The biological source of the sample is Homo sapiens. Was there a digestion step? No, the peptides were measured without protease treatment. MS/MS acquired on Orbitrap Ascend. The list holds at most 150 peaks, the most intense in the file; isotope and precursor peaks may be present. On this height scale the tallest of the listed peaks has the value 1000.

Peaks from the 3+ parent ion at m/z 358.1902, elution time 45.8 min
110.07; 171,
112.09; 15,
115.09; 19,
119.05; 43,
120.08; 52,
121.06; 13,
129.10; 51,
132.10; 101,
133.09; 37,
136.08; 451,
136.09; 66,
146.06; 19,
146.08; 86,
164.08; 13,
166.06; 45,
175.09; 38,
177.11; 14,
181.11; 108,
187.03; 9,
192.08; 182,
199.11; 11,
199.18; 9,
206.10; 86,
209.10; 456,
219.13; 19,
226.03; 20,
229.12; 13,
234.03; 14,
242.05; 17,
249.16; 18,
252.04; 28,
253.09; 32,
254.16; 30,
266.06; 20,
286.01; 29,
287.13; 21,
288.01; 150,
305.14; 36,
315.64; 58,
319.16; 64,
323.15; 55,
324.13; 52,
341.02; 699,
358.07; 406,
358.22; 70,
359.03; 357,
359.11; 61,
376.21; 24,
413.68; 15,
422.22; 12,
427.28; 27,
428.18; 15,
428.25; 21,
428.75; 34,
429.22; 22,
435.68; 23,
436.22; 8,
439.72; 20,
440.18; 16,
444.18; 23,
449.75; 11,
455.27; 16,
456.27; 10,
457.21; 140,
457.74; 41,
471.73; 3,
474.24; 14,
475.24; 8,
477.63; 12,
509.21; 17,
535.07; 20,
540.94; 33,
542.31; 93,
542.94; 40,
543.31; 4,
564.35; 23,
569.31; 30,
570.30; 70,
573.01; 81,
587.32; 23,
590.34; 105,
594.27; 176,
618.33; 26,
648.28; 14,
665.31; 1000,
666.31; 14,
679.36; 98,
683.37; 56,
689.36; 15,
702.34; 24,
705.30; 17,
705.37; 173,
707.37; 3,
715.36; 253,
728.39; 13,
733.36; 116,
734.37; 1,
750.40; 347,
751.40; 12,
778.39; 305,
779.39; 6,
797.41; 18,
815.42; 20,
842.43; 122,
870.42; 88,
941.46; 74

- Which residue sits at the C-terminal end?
  Leucine or isoleucine, written L/I.

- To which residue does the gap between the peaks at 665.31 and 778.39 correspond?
  The peaks are 113.08 apart, matching leucine or isoleucine (L/I) with residue mass 113.08.

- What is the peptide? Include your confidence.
  AHDGQRIYI
Match probability: 99%

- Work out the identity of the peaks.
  [(110.07, "imm. H"), (112.09, "imm. R-NH3"), (132.10, "y1"), (136.08, "imm. Y"), (181.11, "a2"), (209.10, "b2"), (324.13, "b3"), (455.27, "internal-GQRI"), (456.27, "internal-GQRI isotope"), (509.21, "b5"), (564.35, "y4"), (648.28, "b6-NH3"), (665.31, "b6"), (666.31, "b6 isotope"), (750.40, "a7"), (751.40, "a7 isotope"), (778.39, "b7"), (779.39, "b7 isotope"), (941.46, "b8")]

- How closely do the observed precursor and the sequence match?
  Compared with the calculated m/z (358.1893), the error amounts to +2.4 ppm.

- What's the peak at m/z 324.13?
  m/z 324.13 corresponds to b3, i.e. the first 3 residues (AHD), charge 1+.

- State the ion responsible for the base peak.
  m/z: 665.31 | Ion: b6 | Description: the first 6 residues (AHDGQR), charge 1+